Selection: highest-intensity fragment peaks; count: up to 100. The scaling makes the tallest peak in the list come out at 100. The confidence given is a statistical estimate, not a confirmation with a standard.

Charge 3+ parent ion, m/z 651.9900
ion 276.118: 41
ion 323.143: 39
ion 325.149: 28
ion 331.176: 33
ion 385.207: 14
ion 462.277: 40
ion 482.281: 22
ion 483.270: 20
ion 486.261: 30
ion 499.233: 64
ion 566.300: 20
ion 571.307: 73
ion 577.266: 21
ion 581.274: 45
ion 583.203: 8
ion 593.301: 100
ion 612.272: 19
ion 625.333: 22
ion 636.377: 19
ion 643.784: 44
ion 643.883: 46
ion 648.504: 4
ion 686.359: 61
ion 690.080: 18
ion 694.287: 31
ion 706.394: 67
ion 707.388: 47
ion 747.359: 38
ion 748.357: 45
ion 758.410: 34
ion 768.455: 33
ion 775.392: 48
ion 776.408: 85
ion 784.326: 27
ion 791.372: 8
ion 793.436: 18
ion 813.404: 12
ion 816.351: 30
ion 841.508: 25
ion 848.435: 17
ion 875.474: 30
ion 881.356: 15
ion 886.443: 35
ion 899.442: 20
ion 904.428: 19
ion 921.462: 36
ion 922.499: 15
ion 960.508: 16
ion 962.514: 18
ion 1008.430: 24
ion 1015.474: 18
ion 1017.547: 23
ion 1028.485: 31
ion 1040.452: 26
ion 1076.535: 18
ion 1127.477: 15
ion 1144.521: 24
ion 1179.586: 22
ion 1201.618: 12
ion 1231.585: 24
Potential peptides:
1) HLVDQLSQEEQDALNSK, probability 90%
Modifications: none; Elemental formula: C81H132N24O32; Theoretical neutral mass: 1952.9439 Da; Explained intensity: 30%; Backbone bonds with an ion: 7 of 16; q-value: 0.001; Neutral mass: 1952.948 Da
Fragment annotation:
* 581.274 = y10++
* 593.301 = b5+
* 706.394 = b6+
* 747.359 = b13++
* 775.392 = y7+
* 776.408 = b7-NH3+
* 793.436 = b7+
* 886.443 = y8-H2O+
* 904.428 = y8+
* 921.462 = b8+
* 1015.474 = y9-H2O+
* 1144.521 = y10-NH3+
* 1179.586 = b10+

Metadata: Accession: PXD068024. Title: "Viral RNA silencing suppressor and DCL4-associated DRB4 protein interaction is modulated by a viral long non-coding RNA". The sample was sourced from Nicotiana benthamiana. Digested with trypsin.